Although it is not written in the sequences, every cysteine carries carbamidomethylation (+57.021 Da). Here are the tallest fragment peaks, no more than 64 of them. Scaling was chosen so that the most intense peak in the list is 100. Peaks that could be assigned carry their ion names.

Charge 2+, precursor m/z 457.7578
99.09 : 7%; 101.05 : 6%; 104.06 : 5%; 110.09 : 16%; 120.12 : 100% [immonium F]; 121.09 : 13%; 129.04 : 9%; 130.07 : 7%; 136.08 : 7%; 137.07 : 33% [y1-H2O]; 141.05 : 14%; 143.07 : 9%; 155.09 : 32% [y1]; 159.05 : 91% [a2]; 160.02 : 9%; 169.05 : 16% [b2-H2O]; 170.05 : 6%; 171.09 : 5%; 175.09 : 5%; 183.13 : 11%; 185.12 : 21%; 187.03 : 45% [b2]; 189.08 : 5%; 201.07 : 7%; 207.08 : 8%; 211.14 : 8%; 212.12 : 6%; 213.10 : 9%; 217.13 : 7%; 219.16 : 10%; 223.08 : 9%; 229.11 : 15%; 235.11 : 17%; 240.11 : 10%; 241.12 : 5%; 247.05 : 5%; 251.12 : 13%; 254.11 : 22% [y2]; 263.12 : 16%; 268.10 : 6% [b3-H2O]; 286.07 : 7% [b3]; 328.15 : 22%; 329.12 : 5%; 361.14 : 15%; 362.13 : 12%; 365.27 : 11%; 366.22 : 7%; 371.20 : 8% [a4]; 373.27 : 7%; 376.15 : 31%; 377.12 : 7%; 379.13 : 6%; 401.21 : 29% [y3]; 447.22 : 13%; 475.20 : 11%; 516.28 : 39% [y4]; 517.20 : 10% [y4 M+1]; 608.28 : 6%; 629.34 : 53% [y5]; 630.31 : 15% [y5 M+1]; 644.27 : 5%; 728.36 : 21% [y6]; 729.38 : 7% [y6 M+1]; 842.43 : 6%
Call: DAVLDFVK(+8), probability 0.99
Chemical formula: C36[13C]6H67N7[15N]2O13; Protein: DISP complex protein LRCH3 (LRCH3, Q96II8); Location: 503-510; Protein's organism: Homo sapiens; Precursor neutral mass: 913.501 Da; Order not shown by the fragments: D1-A2

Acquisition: Origin (species): Homo sapiens. Data acquired on Orbitrap Fusion. Fragment tolerance: 0.5 m/z.